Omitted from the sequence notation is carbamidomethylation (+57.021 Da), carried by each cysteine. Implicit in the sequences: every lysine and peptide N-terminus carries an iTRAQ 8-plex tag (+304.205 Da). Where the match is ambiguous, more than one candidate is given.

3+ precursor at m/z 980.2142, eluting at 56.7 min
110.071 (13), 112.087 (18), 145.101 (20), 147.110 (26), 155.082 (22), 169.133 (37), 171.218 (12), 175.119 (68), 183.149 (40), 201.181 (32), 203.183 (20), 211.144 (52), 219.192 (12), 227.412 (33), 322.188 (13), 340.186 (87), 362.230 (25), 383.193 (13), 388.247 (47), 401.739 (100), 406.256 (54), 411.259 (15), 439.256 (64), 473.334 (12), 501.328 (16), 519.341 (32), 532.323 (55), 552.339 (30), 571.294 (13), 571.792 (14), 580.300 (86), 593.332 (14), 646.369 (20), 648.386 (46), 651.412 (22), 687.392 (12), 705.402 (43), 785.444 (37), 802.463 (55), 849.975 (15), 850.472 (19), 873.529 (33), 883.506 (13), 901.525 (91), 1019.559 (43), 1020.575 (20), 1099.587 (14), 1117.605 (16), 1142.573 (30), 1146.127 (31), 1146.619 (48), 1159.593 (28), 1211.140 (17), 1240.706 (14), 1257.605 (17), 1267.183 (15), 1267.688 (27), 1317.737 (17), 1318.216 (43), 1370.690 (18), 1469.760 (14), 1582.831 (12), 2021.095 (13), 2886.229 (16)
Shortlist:
1. TLEGPVPLEVIVIDQNDNRPIFR (very high, 99%)
Mods: only the fixed ones; Monoisotopic mass: 2937.6231 Da; Share of listed intensity explained: 75%; Backbone bonds with an ion: 12 of 22; Precursor neutral mass: 2937.621 Da; Stretches of unproven order: P7-E9, V10-D14, Q15-D17, N18-R19, P20-I21
Interpreted peaks: {"175.119": "y1", "322.188": "y2", "532.323": "y4", "401.739": "y6²⁺", "1159.593": "y9", "580.300": "y9²⁺", "849.975": "y14²⁺", "1019.559": "y17²⁺", "1117.605": "y19²⁺", "1146.127": "y20²⁺", "1267.183": "y22²⁺", "406.256": "b1", "519.341": "b2", "648.386": "b3", "705.402": "b4", "802.463": "b5", "901.525": "b6", "1240.706": "b9", "785.444": "y6-NH3", "1142.573": "y9-NH3", "571.294": "y9-H2O²⁺", "571.792": "y9-NH3²⁺", "1257.605": "y10-NH3", "1370.690": "y11-NH3", "1469.760": "y12-NH3", "1582.831": "y13-NH3", "2021.095": "y17-NH3", "501.328": "b2-H2O", "687.392": "b4-H2O", "883.506": "b6-H2O", "873.529": "a6", "155.082": "internal GP", "183.149": "internal PL-CO", "211.144": "internal PL", "340.186": "internal PLE", "383.193": "internal EGPV", "439.256": "internal VPLE", "552.339": "internal PLEVI", "112.087": "imm. R-NH3", "850.472": "y14²⁺ M+1", "1146.619": "y20²⁺ M+1", "1267.688": "y22²⁺ M+1"}

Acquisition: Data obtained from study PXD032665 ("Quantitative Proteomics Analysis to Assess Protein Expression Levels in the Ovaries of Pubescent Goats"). This one is from Capra hircus. Sample conditions: strain: Anhui white goat; material: ovary; itraq mix: prepubertal and pubertal ovaries. The digestion used trypsin. Recorded on Q Exactive HF.